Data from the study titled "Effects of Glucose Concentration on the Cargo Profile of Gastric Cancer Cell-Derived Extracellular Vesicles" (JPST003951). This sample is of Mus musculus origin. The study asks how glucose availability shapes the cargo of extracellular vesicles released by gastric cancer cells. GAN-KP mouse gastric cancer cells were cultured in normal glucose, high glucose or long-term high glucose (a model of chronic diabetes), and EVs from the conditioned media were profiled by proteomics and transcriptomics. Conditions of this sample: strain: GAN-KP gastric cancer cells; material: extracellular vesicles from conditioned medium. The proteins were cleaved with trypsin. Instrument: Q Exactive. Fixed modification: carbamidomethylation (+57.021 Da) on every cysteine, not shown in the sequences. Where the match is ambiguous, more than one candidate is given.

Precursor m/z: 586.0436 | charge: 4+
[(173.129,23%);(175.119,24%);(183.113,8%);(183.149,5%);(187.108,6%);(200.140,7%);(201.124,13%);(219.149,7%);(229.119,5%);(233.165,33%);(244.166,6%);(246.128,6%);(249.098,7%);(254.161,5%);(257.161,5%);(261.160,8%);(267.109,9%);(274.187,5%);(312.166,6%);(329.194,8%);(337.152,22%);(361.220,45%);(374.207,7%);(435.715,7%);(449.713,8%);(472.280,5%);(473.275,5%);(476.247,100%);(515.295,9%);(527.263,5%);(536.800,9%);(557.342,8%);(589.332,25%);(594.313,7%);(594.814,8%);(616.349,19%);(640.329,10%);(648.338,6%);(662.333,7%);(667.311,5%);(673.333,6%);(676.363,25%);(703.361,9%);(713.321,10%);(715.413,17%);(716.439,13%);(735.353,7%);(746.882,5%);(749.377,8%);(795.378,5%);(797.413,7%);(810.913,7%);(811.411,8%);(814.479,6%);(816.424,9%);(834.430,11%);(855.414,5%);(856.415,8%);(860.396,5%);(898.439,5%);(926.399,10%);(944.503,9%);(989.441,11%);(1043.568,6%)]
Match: FIEHGEFEKNLYGTSIDSVR
Conf.: 0.99
Formula: C105H157N27O34
Mass error: +2.8 ppm
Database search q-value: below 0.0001
Order not shown by the fragments: F1-I2, E3-H4, G5-E6, K9-Y12, G13-T14
Peak identities: 173.129 (internal-SI-CO); 175.119 (y(1)); 183.113 (internal-SI-H2O); 187.108 (internal-SV); 201.124 (internal-SI); 229.119 (internal-ID); 233.165 (a(2)); 249.098 (internal-EH-H2O); 257.161 (y(2)-NH3); 261.160 (b(2)); 267.109 (internal-EH); 274.187 (y(2)); 361.220 (y(3)); 476.247 (y(4)); 527.263 (b(4)); 589.332 (y(5)); 676.363 (y(6)); 713.321 (b(6)); 816.424 (y(8)-H2O); 834.430 (y(8)); 860.396 (b(7)); 989.441 (b(8))